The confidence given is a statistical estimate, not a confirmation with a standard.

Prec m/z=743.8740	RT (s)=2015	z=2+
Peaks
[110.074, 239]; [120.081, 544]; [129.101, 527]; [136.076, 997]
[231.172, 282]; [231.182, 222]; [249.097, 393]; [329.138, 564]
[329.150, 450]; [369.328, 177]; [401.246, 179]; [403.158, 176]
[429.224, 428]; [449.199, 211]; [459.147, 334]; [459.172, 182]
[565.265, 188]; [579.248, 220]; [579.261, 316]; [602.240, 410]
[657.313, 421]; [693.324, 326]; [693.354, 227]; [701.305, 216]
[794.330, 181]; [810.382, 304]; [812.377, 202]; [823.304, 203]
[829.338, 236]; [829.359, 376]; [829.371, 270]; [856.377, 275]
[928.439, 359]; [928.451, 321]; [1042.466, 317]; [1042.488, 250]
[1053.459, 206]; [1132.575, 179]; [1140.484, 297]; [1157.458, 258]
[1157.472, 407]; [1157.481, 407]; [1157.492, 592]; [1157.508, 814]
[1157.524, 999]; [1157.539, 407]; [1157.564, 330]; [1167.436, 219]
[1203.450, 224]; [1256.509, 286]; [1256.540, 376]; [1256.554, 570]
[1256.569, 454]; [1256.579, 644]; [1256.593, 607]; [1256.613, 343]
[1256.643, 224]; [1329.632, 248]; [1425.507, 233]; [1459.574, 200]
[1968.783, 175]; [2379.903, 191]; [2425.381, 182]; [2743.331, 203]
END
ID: NDVVQHYWDVLV
ID confidence: 99%
Mods: none
Intensity explained: 24%
Backbone bonds with an ion: 6 of 11
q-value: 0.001
Protein: Lysosome-associated membrane glycoprotein 2 (LAMP2, P13473)
Location: 162-173
Measured neutral mass: 1485.733 Da
Stretches of unproven order: N1-V3, V4-H6, L11-V12
Peak annotations: y(2)+ +LV = 231.17 | b(3)+ +NDV = 329.15 | b(6)+ +VQH = 693.32 | b(7)+ +Y = 856.38 | b(8)+ +W = 1042.47 | b(9)+ +D = 1157.51 | b(9)++ = 579.25 | b(10)+ +V = 1256.57 | y(8)-NH3+ = 1042.49 | b(9)-NH3+ = 1140.48 | int(HYWD) = 602.24 | Imm-H = 110.07 | Imm-Y = 136.08

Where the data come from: This sample is of Homo sapiens origin. Take into account that no protease digestion was applied to these peptides. The peptides were measured on TripleTOF 5600.